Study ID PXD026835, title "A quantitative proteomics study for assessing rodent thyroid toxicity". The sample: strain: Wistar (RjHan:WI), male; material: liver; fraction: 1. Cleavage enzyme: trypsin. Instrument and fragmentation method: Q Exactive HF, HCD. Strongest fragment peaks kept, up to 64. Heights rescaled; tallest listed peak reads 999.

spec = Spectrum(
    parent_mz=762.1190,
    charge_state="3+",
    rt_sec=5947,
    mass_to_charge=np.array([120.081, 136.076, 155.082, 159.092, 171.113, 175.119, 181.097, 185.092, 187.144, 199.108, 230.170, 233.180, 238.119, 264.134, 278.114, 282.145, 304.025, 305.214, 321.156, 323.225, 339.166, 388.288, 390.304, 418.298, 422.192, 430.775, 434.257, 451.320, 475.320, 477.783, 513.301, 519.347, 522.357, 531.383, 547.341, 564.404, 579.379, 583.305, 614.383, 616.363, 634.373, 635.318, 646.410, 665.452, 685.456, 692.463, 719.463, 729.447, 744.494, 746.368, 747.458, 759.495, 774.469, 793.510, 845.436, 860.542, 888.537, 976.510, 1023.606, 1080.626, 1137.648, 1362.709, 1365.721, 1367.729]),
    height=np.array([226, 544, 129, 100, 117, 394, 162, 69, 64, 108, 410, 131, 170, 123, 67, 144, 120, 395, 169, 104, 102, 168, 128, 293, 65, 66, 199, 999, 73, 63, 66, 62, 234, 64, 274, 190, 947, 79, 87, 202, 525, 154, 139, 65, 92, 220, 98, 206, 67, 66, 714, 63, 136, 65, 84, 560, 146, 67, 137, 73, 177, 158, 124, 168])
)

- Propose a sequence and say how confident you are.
  (+304.21)-ELSILYGGVGPTTIGAK(+304.21) [very high]

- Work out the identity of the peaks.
  136.076: imm. Y
155.082: internal-GP
171.113: internal-IG
181.097: internal-PT-H2O
199.108: internal-PT
278.114: internal-YGG
305.214: whole tag
434.257: b1
451.320: y1
519.347: a2
522.357: y2
547.341: b2
579.379: y3
616.363: b3-H2O
634.373: b3
692.463: y4
719.463: a4
729.447: b4-H2O
747.458: b4
793.510: y5
860.542: b5
1023.606: b6
1080.626: b7
1137.648: b8

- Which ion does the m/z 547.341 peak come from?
  Ion: b2. m/z: 547.341. Corresponds to the first 2 residues (EL), charge 1+.

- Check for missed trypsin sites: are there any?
  No missed cleavages.

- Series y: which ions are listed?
  y1, y2, y3, y4 and y5.

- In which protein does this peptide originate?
  Aldehyde oxidase 1 (Aox1, Q9Z0U5), residues 457 to 473.